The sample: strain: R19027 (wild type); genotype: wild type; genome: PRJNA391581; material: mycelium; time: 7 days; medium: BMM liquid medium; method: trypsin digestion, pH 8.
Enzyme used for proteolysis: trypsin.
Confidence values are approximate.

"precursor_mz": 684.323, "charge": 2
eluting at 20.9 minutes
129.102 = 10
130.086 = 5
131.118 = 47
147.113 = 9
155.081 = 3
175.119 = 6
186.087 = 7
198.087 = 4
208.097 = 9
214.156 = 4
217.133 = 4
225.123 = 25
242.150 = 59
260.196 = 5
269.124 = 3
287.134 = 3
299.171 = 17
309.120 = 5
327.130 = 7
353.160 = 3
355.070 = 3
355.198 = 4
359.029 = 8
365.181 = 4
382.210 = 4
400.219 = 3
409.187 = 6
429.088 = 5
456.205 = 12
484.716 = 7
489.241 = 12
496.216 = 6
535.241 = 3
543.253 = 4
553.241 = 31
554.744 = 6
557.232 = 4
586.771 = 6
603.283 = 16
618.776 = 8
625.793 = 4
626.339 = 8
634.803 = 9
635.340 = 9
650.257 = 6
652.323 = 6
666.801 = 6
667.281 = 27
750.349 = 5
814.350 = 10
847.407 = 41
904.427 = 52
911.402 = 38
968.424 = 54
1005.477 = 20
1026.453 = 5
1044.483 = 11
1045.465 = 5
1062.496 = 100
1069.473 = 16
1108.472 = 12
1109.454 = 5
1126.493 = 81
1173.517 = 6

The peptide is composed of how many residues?
The peptide is 13 residues long.

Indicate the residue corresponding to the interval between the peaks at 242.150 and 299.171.
A gap of 57.021 fits glycine (G), residue mass 57.021.

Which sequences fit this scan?
LQGTGPFNGSSM[Oxidation]R, 0.99

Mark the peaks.
155.081 (internal GP), 175.119 (y(1)), 186.087 (internal QG), 214.156 (a(2)), 225.123 (b(2)-NH3), 242.150 (b(2)), 269.124 (internal QGT-H2O), 287.134 (internal QGT), 299.171 (b(3)), 382.210 (b(4)-H2O), 400.219 (b(4)), 409.187 (y(3)), 456.205 (y(8)^2), 484.716 (y(9)^2), 489.241 (y(5)-CH4SO), 496.216 (y(4)), 535.241 (y(10)^2), 553.241 (y(5)), 554.744 (y(11)-H2O^2), 603.283 (y(6)-CH4SO), 618.776 (y(12)-H2O^2), 650.257 (y(6)-NH3), 652.323 (parent-CH4SO^2), 667.281 (y(6)), 750.349 (y(7)-CH4SO), 814.350 (y(7)), 847.407 (y(8)-CH4SO), 904.427 (y(9)-CH4SO), 911.402 (y(8)), 968.424 (y(9)), 1005.477 (y(10)-CH4SO), 1062.496 (y(11)-CH4SO), 1069.473 (y(10)), 1126.493 (y(11))

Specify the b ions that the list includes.
b2, b3 and b4.